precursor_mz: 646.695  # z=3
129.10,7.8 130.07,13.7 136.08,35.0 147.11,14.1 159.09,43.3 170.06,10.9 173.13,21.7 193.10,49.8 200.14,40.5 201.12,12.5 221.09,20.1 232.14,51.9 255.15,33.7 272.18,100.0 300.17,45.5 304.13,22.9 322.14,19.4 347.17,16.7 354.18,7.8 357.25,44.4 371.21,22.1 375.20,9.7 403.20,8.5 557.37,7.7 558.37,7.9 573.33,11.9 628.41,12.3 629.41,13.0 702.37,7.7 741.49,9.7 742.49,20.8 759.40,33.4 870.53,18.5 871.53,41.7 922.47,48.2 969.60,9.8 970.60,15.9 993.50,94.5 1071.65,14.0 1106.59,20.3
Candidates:
* NIEAVAEIEDDKIIIPR (0.60)
Measured neutral mass: 1937.063 Da
Assignments:
272.18  y2
255.15  y2-NH3
200.14  a2
Likely co-fragmented peptide: GYTVELASLPLK (2+, m/z 645.87): y1 147.11, b2 221.09, b3 322.14, y3 357.25, y6 628.41, y8 870.53, y9 969.60

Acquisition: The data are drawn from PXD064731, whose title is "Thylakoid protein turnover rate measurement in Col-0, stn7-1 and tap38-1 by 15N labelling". Taxon: Arabidopsis thaliana. Sample conditions: strain: Col-0; genotype: wild type; treatment: 15N metabolic labelling. Proteolytic enzyme: trypsin. Data were collected with HCD fragmentation on Orbitrap Exploris 240.